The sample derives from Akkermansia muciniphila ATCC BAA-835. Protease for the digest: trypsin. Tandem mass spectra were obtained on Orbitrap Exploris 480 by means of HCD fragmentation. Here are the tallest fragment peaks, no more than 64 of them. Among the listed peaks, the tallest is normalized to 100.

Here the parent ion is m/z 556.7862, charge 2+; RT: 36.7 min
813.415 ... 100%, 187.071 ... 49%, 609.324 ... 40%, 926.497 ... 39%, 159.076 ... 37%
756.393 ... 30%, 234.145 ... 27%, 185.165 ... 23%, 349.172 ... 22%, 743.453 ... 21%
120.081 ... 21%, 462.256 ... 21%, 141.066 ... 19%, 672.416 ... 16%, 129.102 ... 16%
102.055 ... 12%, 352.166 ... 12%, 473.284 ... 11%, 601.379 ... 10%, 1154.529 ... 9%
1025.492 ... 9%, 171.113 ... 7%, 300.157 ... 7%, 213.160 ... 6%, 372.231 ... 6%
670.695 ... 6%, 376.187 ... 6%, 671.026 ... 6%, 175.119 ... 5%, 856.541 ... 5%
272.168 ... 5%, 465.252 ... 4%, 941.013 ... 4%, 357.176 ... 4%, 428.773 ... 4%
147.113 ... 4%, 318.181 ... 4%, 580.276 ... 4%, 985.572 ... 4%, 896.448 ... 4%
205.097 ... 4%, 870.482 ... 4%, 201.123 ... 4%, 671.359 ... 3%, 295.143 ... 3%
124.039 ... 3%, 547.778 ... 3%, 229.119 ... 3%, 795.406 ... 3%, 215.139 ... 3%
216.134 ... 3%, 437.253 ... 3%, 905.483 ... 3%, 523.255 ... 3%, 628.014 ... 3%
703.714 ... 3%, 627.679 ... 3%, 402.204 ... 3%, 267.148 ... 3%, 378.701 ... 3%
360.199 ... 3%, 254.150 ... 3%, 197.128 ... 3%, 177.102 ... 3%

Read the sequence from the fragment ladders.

A precursor at m/z 556.7862 with charge 2+ means a neutral mass of 1111.558 Da.

y series (read from the C-terminus; start 19.018, water plus a proton):
y1 147.113: +128.095 = K
y2 234.145: +87.032 = S
y3 349.172: +115.027 = D
y4 462.256: +113.084 = L/I
y5 609.324: +147.068 = F
y6 756.393: +147.069 = F
y7 813.415: +57.022 = G
y8 926.497: +113.082 = L/I
Last y -> MH+ (whole peptide): 186.07 = a mass that would fit W, or A + D, or E + G

b series, read from the N-terminus, starting from a proton (1.007):
b? 187.071: +186.064 = a mass that would fit W, or A + D, or E + G
b? 300.157: +113.086 = L/I
b? 357.176: +57.019 = G

Together the steps give [186.064 Da]LGFFLDSK, with each open stretch written as its mass. Any L could be I.

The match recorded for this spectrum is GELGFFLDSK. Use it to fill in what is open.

GE accounts for the 186.064 gap (calc. 186.064).
Calculated mass 1111.555 Da; observed 1111.558 Da.

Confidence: near certain, 99%
Fragment matches: imm E 102.055; imm F 120.081; y1-H2O 129.102; y1 147.113; a2 159.076; int(LG) 171.113; int(GF-CO) 177.102; b2 187.071; int(LD-CO) 201.123; int(GF) 205.097; y2-H2O 216.134; int(LD) 229.119; y2 234.145; int(FF-CO) 267.148; int(FF) 295.143; b3 300.157; int(LGF) 318.181; y3 349.172; int(GFF) 352.166; b4 357.176; int(FLD) 376.187; y6²⁺ 378.701; y4 462.256; int(LGFF) 465.252; int(FFLD) 523.255; precursor-H2O²⁺ 547.778; y5 609.324; y6 756.393; y7-H2O 795.406; y7 813.415; y8 926.497
Likely interfering peptide: IVEAAPREELEEIAAKLNAR, 4+, precursor 556.31. Ions: y1 175.119; b2 213.160; y3 360.199; y4 473.284; y5 601.379; y6 672.416; y7 743.453; y8 856.541